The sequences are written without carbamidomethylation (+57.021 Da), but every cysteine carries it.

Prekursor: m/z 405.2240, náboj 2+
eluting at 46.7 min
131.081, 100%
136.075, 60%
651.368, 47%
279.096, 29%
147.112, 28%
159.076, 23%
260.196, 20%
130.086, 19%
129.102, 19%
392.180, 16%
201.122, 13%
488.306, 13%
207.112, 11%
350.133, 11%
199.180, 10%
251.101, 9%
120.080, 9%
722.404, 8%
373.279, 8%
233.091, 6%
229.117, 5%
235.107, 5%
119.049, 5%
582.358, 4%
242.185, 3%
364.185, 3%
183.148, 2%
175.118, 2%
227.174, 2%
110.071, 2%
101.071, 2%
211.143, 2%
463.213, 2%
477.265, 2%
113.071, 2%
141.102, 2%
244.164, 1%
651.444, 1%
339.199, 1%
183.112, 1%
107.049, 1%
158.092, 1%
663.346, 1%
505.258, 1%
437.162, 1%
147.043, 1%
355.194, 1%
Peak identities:
m/z 147.11: y1 +K
m/z 260.20: y2 +I
m/z 373.28: y3 +I
m/z 488.31: y4 +D
m/z 651.37: y5 +Y
m/z 722.40: y6 +A
m/z 159.08: b2 +SA
m/z 437.16: b4 +YD
m/z 129.10: y1-18
m/z 130.09: y1-17
m/z 242.19: y2-18
m/z 131.08: a2
m/z 199.18: int II-28
m/z 201.12: int DI-28
m/z 207.11: int AY-28
m/z 227.17: int II
m/z 229.12: int DI
m/z 235.11: int AY
m/z 251.10: int YD-28
m/z 279.10: int YD
m/z 350.13: int AYD
m/z 392.18: int YDI
m/z 463.21: int AYDI
m/z 136.08: imm(Y)
Call: SAYDIIK (confident)
Modified residues: none; Molecular formula: C37H60N8O12; Precursor mass error: +0.5 ppm; Matched intensity: 90%; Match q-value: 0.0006; Protein: Glutamate dehydrogenase (bma-gdh-1.2, A0A0K0JY49); Protein positions: 488-494; Protein's organism: Brugia malayi; Observed mass: 808.433 Da

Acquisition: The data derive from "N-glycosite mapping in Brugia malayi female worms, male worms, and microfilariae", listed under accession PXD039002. The sample under study is from Brugia malayi. The protease used was trypsin. Fragment spectra were generated by HCD and measured on Q Exactive.